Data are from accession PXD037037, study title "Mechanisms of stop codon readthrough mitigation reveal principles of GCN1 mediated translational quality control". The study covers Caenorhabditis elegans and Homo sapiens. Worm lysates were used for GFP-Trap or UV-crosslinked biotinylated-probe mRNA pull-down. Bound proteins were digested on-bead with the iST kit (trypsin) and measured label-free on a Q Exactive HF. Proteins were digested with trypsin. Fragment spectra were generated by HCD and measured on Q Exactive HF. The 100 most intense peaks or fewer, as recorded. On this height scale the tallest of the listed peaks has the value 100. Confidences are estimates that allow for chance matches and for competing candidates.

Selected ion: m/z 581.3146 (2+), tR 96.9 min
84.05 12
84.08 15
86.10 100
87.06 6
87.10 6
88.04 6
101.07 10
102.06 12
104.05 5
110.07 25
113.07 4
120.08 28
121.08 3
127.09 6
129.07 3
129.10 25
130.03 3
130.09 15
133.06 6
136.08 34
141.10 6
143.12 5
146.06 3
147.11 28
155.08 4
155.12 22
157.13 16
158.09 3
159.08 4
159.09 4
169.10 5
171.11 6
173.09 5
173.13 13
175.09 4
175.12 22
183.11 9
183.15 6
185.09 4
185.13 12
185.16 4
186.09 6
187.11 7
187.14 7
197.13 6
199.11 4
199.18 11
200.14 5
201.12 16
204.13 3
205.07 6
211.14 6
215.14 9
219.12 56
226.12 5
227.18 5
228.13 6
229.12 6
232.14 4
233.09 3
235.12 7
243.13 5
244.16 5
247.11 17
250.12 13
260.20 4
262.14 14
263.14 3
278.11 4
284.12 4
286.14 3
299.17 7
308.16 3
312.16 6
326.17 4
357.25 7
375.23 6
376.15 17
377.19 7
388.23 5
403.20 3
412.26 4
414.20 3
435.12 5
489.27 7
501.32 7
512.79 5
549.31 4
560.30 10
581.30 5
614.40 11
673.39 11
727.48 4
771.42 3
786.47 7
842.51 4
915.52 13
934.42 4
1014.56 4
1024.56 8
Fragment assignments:
m/z 147.11: y1 +K
m/z 262.14: y2 +D
m/z 375.23: y3 +I
m/z 489.27: y4 +N
m/z 560.30: y5 +A
m/z 673.39: y6 +L
m/z 786.47: y7 +I
m/z 915.52: y8 +E
m/z 247.11: b2 +M[+15.9949]V
m/z 376.15: b3 +E
m/z 129.10: y1-H2O
m/z 130.09: y1-NH3
m/z 183.11: b2-CH4SO
m/z 312.16: b3-CH4SO
m/z 219.12: a2
m/z 299.17: int LAN
m/z 412.26: int ILAN
m/z 414.20: int ANID
m/z 84.05: imm E-H2O
m/z 84.08: imm K-NH3
m/z 86.10: imm L/I
m/z 87.06: imm N
m/z 88.04: imm D
m/z 102.06: imm E
m/z 104.05: imm M
m/z 87.10: imm L/I iso1
Possible identities: {"M[+15.9949]VEILANIDK": "99%"}
Monoisotopic mass: 1160.6111 Da
Precursor mass error: +3.0 ppm
Explained intensity: 44%
Bonds covered: 8 of 9
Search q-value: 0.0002
Source protein: BTB domain-containing protein (CELE_T05E12.3, Q9XUR6)
Position in protein: 148-157
Protein's organism: Caenorhabditis elegans
Order not shown by the fragments: M1-V2